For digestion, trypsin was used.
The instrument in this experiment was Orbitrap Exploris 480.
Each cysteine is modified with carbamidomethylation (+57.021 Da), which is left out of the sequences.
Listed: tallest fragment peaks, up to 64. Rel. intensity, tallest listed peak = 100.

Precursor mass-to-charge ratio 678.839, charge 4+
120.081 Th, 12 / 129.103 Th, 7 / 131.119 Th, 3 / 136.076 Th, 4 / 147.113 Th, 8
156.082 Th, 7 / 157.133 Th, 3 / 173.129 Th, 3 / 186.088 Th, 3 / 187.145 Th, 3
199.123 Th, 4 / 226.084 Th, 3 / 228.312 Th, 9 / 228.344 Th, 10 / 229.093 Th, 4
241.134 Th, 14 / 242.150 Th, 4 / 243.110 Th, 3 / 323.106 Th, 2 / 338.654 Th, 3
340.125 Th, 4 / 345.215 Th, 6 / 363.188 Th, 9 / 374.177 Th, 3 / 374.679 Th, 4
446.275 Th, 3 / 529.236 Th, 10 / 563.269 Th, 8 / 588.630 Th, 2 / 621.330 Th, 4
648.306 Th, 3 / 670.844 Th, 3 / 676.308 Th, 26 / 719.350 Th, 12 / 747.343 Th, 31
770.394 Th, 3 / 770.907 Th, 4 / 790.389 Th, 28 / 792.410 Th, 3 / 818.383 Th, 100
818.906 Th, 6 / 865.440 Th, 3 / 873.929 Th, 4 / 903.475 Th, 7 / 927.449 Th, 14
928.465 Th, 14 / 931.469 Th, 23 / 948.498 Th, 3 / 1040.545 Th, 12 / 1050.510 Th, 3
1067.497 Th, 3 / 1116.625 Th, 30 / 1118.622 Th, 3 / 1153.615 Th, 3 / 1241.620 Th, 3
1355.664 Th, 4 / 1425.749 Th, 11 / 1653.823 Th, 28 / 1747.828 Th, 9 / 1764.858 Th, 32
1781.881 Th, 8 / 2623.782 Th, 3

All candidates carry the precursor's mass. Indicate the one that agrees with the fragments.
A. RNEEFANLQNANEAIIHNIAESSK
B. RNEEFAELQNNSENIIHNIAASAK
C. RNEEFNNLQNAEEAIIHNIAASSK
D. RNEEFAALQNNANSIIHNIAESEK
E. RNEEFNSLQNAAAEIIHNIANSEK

D, i.e. RNEEFAALQNNANSIIHNIAESEK. Tally of matched b and y ions: 7 for A, 6 for B, 4 for C, 18 for D and 5 for E.

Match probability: 0.99
Identified fragments:
y1 147.113
y3 363.188
y5 563.269
y7 790.389
y8 927.449
y9 1040.545
y10 1153.615
y13 1425.749
y14 2+ 770.394
y15 1653.823
y16 1781.881
b4 529.236
b5 676.308
b5 2+ 338.654
b6 747.343
b6 2+ 374.177
b7 818.383
b8 931.469
y1-H2O 129.103
y15-NH3 2+ 818.906
y16-NH3 1764.858
a6 719.350
a8 903.475
int. NA 186.088
int. NN 229.093
int. LQ 242.150
int. QN 243.110
imm. F 120.081